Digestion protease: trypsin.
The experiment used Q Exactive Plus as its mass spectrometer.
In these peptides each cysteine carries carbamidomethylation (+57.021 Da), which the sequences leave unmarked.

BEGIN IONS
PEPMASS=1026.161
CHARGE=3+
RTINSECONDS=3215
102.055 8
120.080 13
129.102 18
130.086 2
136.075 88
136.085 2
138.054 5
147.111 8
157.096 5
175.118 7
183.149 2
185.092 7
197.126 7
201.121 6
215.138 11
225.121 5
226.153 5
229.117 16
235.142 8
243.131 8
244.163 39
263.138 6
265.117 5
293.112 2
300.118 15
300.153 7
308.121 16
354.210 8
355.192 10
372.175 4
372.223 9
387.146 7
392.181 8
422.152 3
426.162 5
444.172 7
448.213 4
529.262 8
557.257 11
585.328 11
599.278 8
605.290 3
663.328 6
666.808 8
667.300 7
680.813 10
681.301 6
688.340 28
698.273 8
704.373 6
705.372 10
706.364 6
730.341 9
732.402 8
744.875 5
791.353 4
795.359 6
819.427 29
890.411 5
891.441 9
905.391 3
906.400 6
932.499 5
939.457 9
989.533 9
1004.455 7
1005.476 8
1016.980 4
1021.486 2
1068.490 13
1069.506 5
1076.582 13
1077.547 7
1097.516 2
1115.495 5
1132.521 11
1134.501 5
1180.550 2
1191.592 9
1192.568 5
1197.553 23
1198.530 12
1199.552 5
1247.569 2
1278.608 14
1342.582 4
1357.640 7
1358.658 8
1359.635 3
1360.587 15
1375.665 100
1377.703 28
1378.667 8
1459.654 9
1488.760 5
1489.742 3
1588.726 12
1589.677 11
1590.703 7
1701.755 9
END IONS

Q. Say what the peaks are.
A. 102.055 (Imm-E); 120.080 (Imm-F); 129.102 (y(1)-H2O); 130.086 (y(1)-NH3); 136.075 (Imm-Y); 147.111 (y(1)); 157.096 (PS-CO internal); 185.092 (PS internal); 201.121 (IS internal); 215.138 (LE-CO internal); 225.121 (LE-H2O internal); 226.153 (y(2)-H2O); 229.117 (VE internal); 235.142 (YV-CO internal); 243.131 (LE internal); 244.163 (y(2)); 263.138 (YV internal); 265.117 (EY-CO internal); 293.112 (EY internal); 300.118 (PSD internal); 308.121 (b(3)); 354.210 (y(3)-H2O); 355.192 (y(3)-NH3); 372.175 (LEE internal); 372.223 (y(3)); 387.146 (PSDS internal); 392.181 (EYV internal); 422.152 (EEY internal); 444.172 (PSDSG internal); 448.213 (SFNV internal); 585.328 (y(5)); 599.278 (b(10)(2+)); 680.813 (b(11)(2+)); 688.340 (y(13)(2+)); 698.273 (b(6)); 730.341 (b(12)(2+)); 732.402 (y(6)); 744.875 (y(14)(2+)); 819.427 (y(7)); 932.499 (y(8)); 939.457 (b(8)); 989.533 (y(9)); 1068.490 (b(9)); 1069.506 (y(19)(2+)); 1076.582 (y(10)); 1191.592 (y(11)); 1197.553 (b(10)); 1278.608 (y(12)); 1342.582 (b(11)-H2O); 1357.640 (y(13)-H2O); 1358.658 (y(13)-NH3); 1360.587 (b(11)); 1375.665 (y(13)); 1459.654 (b(12)); 1488.760 (y(14)); 1588.726 (b(13)); 1701.755 (b(14))

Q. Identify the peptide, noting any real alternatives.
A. SGYFNEKLEEYVEIPSDSGISFNVQPK
Certainty: 99%
Lower-ranked matches: none found

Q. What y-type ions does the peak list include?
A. y1, y2, y3, y5, y6, y7, y8, y9, y10, y11, y12, y13, y14 and y19.

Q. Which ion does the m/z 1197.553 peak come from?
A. For m/z 1197.553, the assignment is b(10): the first 10 residues (SGYFNEKLEE), charge 1+.

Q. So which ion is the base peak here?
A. You are looking at y(13) at m/z 1375.665, which corresponds to the last 13 residues (PSDSGISFNVQPK), charge 1+.